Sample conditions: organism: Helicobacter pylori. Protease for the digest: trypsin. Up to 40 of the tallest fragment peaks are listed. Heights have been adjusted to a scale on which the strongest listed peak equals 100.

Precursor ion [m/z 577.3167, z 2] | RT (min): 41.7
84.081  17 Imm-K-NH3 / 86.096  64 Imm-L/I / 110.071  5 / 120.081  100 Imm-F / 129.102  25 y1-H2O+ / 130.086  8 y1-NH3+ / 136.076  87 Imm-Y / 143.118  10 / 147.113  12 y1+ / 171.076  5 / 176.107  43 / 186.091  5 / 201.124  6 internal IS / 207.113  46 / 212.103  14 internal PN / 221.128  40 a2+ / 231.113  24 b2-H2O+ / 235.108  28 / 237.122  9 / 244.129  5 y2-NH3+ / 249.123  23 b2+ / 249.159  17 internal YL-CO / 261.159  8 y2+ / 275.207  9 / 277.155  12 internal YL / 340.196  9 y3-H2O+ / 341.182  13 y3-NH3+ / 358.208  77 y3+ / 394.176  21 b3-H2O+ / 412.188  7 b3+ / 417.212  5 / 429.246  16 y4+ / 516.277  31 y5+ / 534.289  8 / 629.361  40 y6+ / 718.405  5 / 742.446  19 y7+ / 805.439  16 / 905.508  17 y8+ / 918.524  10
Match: FTYLISAPNK, 99%
Elemental formula: C55H84N12O15 | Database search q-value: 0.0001 | Measured neutral mass: 1152.619 Da | Order not shown by the fragments: F1-T2